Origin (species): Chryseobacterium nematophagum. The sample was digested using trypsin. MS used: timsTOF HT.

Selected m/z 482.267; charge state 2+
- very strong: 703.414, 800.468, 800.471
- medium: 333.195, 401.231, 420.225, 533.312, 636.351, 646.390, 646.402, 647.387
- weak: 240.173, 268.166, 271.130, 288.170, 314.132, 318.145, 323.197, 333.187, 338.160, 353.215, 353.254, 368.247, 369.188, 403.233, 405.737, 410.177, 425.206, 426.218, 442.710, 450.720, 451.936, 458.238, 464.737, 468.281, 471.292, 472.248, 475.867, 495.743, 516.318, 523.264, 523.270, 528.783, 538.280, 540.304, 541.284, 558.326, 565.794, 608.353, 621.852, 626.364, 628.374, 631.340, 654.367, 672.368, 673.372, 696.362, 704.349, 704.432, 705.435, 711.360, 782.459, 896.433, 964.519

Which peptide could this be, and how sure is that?
YPGLISWK - high

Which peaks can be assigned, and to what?
703.414 y6, 800.468 y7, 420.225 y3, 533.312 y4, 646.390 y5, 333.195 y2, 268.166 int. PGL, 468.281 int. PGLIS, 631.340 b6, 628.374 y5-H2O, 318.145 b3, 782.459 y7-H2O

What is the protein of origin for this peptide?
NAD-dependent epimerase/dehydratase family protein (D1631_09135, A0A3M7TG56), residues 173 to 180; it is shared, with other genes numbering 1.

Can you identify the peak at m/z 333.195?
At m/z 333.195 the ion is y2, which denotes the last 2 residues (WK), charge 1+.